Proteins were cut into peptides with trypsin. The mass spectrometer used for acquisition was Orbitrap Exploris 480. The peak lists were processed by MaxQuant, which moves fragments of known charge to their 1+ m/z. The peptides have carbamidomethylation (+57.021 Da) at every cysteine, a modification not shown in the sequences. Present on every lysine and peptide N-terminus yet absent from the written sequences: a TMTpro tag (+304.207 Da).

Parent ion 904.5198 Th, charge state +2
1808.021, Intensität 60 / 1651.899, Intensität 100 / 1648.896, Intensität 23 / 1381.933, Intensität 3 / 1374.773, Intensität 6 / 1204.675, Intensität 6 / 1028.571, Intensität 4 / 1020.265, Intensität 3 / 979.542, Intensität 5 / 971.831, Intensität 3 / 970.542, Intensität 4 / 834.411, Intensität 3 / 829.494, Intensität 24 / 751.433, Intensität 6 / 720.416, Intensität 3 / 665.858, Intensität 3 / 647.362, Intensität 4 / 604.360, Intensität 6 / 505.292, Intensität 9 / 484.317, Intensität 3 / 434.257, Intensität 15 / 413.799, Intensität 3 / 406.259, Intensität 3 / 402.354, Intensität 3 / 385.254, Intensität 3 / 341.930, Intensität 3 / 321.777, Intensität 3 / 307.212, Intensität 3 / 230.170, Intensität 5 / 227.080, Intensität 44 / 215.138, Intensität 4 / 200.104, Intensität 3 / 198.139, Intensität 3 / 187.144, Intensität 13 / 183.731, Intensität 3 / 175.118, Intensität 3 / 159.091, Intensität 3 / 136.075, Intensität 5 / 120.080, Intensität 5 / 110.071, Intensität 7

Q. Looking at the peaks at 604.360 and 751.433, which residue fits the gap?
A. The gap is 147.073, which matches phenylalanine (F), residue mass 147.068.

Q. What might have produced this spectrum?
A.
1. EAVFIDTVMLPLR [confident, 99%]

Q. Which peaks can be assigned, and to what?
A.
imm(F) 120.080
y1 175.118
y3 385.254
a1 406.259
b1 434.257
b2 505.292
b3 604.360
b4 751.433
y7 829.494
b6 979.542
y10 1204.675
y12 1374.773
precursor 1808.021

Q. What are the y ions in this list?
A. y1, y3, y7, y10 and y12.

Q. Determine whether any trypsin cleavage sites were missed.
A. None were missed.

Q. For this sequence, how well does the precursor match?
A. The calculated m/z comes out at 904.5192, for an error of +0.7 ppm.

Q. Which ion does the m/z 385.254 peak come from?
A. Assignment for m/z 385.254: y3, i.e. the last 3 residues (PLR), charge 1+.